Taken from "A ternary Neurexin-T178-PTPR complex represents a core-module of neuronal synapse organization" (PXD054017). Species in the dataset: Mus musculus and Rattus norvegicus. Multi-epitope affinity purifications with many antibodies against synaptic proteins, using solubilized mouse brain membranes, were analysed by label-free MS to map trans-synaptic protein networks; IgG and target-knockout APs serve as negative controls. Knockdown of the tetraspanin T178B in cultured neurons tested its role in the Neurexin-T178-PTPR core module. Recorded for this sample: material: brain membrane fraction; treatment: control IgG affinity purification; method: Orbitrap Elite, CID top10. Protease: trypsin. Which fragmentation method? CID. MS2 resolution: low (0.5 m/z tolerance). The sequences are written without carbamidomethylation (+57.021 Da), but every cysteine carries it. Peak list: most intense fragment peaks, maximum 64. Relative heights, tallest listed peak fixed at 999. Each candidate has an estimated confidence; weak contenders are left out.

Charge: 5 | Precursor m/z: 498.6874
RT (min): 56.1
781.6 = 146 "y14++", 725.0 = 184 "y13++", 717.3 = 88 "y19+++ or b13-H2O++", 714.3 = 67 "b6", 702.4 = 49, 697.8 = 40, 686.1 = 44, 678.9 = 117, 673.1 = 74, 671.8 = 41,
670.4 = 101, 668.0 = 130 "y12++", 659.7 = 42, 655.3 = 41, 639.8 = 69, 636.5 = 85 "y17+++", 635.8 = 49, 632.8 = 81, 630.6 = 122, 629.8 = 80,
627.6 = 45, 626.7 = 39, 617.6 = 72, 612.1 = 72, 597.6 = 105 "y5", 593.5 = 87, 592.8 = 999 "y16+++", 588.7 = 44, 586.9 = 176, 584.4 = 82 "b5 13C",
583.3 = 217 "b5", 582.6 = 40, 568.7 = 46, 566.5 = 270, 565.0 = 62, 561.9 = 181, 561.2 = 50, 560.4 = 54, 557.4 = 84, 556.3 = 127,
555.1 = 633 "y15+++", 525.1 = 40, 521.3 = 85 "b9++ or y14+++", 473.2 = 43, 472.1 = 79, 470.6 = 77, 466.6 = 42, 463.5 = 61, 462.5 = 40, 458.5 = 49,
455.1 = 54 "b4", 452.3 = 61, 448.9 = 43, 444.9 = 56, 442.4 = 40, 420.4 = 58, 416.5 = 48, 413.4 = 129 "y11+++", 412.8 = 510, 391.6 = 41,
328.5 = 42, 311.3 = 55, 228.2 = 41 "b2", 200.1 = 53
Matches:
1. NLINQMLTINPAKRITAHEALK	99%
Molecular formula: C109H189N33O31S; Calculated monoisotopic mass: 2488.3948 Da; Precursor error: +2.3 ppm; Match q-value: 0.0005; Precursor neutral mass: 2488.401 Da